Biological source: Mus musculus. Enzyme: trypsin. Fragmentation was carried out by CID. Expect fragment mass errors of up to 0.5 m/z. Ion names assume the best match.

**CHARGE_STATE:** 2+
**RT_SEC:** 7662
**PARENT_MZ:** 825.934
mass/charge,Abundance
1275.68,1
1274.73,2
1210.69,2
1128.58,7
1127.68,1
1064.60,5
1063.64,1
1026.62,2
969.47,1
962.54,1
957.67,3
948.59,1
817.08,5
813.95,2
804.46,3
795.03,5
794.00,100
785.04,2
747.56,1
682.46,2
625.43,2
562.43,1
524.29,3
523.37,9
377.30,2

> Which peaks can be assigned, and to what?
ion	m/z
y2	523.37
b8	1128.58
precursor-18^2	817.08
b3	625.43
y7	1026.62
b1	377.30
b4	682.46
b9	1275.68

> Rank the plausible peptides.
[TMT6plex]-FFTGPM[Oxidation]SDFK[TMT6plex] (firm, 99%)

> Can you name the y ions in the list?
y2 and y7.

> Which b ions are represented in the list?
b1, b3, b4, b8 and b9.